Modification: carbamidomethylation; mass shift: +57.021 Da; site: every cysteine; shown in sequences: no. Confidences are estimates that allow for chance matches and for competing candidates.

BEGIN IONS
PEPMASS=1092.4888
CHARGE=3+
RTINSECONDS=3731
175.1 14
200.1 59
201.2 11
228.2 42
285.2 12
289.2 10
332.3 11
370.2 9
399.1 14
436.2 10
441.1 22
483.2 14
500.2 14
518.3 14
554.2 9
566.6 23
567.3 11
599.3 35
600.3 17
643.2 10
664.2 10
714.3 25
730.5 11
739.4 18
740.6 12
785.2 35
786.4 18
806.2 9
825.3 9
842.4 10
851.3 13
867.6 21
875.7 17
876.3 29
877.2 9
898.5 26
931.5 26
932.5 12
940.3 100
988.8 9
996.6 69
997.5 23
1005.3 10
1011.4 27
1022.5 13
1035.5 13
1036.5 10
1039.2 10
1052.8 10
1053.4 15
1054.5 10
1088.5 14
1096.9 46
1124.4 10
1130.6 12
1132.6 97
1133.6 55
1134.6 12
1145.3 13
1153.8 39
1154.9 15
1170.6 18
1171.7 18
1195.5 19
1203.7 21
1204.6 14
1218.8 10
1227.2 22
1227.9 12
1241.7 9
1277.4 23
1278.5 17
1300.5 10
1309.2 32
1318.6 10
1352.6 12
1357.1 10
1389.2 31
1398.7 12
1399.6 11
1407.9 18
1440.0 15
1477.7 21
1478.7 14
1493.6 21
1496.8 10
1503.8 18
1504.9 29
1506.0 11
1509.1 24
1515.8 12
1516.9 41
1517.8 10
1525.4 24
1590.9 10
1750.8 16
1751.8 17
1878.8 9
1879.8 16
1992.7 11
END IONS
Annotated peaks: 175.1 (y1); 200.1 (a2); 228.2 (b2); 285.2 (b3); 289.2 (y2); 399.1 (b4); 436.2 (y3); 483.2 (b5-NH3); 500.2 (b5); 518.3 (y8^2); 599.3 (y4); 600.3 (y4 M+1); 714.3 (y5); 739.4 (y12^2); 785.2 (y6); 786.4 (y6 M+1); 806.2 (b7-NH3); 876.3 (y14^2); 898.5 (y7); 940.3 (y15^2); 996.6 (y16^2); 1035.5 (y8); 1036.5 (y8 M+1); 1053.4 (y17^2); 1096.9 (y18^2); 1132.6 (y9); 1133.6 (y9 M+1); 1153.8 (y19^2); 1203.7 (y10); 1204.6 (y10 M+1); 1227.2 (y20^2); 1477.7 (y12); 1478.7 (y12 M+1); 1750.8 (y14); 1751.8 (y14 M+1); 1878.8 (y15)
Proposed sequence: NLGNTCYM[+15.9949]NSILQCLCNAPHLADYFNR (0.99)
Precursor error: +0.9 ppm | Explained intensity: 51% | Backbone bonds with an ion: 22 of 26 | Protein match: Ubiquitin carboxyl-terminal hydrolase 8 (USP8, P40818) | Protein positions: 781-807 | Observed mass: 3274.445 Da | Order not shown by the fragments: N1-L2, C6-Y7, C14-L15, C16-N17

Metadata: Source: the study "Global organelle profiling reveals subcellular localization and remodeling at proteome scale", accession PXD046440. The study covers Homo sapiens and Human coronavirus OC43. Peptides were produced with trypsin as the protease. Acquired on Orbitrap Fusion Lumos with HCD. The fragment scans are low resolution (about ±0.5 m/z).